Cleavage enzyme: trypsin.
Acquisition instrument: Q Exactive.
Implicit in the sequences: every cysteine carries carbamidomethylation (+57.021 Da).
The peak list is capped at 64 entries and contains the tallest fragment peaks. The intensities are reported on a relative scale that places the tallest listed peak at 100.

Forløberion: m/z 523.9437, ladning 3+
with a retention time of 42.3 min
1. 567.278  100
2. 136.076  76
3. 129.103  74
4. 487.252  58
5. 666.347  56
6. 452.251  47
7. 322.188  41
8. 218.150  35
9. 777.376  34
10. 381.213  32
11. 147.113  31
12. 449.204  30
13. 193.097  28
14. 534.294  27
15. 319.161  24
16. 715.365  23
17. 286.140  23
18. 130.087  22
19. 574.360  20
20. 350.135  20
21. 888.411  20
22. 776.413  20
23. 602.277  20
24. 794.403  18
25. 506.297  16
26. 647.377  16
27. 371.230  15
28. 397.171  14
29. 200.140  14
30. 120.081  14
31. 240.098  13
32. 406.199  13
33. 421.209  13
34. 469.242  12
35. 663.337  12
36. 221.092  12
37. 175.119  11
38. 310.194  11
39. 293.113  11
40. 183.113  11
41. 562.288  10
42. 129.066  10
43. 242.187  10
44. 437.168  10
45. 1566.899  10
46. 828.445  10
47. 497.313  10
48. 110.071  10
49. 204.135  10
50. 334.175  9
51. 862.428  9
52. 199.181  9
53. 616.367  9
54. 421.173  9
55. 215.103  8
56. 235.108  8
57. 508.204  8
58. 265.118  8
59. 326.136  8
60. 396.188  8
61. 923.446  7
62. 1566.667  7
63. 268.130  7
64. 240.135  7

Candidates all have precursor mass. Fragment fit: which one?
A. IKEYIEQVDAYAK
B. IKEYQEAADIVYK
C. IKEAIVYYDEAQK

Selected: A, IKEYIEQVDAYAK. Matching the b and y ions to the spectrum gives 13 for A, 5 for B and 3 for C.

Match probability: 99%
Labelled peaks:
147.11 y1+
218.15 y2+
381.21 y3+
452.25 y4+
567.28 y5+
666.35 y6+
794.40 y7+
923.45 y8+
242.19 b2+
371.23 b3+
534.29 b4+
647.38 b5+
776.41 b6+
129.10 y1-H2O+
130.09 y1-NH3+
200.14 y2-H2O+
777.38 y7-NH3+
506.30 a4+
215.10 int(VD)
235.11 int(AY)
265.12 int(EY-CO)
286.14 int(VDA)
293.11 int(EY)
350.14 int(DAY)
406.20 int(EYI)
421.17 int(DAYA)
421.21 int(KEY)
449.20 int(VDAY)
136.08 immonium Y